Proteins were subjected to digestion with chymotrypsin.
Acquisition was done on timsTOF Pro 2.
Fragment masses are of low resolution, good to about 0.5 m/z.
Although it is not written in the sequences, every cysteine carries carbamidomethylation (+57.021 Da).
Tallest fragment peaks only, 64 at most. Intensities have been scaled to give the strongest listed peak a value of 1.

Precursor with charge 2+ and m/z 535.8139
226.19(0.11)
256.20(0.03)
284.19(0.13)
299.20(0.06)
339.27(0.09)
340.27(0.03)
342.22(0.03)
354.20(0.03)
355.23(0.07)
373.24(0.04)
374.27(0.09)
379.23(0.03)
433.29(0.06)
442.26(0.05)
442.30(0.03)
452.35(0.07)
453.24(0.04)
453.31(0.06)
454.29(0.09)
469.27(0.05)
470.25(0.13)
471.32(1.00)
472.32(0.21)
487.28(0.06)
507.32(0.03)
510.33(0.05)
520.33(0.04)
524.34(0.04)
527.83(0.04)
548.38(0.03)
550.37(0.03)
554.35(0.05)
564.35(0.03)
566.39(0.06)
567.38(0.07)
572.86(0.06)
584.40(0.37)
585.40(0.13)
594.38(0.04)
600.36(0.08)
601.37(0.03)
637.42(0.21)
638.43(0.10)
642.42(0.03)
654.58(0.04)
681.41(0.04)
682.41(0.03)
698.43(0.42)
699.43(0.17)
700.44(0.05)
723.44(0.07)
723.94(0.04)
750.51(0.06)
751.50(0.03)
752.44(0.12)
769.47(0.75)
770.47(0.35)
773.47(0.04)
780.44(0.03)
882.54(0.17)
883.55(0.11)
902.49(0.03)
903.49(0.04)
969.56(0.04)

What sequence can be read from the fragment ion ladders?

Precursor neutral mass is 1069.613 Da (m/z 535.8139, charge state 2+).

From a start of water plus a proton (19.018), the y ions read from the C-terminal end:
y 374.27: +355.25 = a gap (residues unknown)
y 471.32: +97.05 = P
y 584.40: +113.08 = L/I
y 698.43: +114.03 = N
y 769.47: +71.04 = A
y 882.54: +113.07 = L/I
y 969.56: +87.02 = S
Between the last y ion and the whole peptide (MH+): 101.06 = T

From a start of one proton (1.007), the b ions read from the N-terminal end:
b 373.24: +372.23 = a gap consistent with W + W
b 487.28: +114.04 = N
b 600.36: +113.08 = L/I

Reading, N- to C-terminus: TSLANLP{355.25} (unresolved stretches are given as masses). Any L could be I.

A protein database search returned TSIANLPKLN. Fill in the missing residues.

KLN weighs 355.222, for the gap of 355.25.
Total: 1069.613 Da calculated, 1069.613 Da from the precursor.

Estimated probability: 99%
Annotated peaks:
y3: 374.27
y4: 471.32
y5: 584.40
y6: 698.43
y7: 769.47
y8: 882.54
y9: 969.56
b4: 373.24
b5: 487.28
b6: 600.36
y4-NH3: 454.29
y5-H2O: 566.39
y5-NH3: 567.38
y6-NH3: 681.41
y7-NH3: 752.44
b3-H2O: 284.19
b4-H2O: 355.23
b5-H2O: 469.27
b5-NH3: 470.25
y4 isotope: 472.32
y5 isotope: 585.40
b6 isotope: 601.37
y6 isotope: 699.43
y7 isotope: 770.47
y8 isotope: 883.55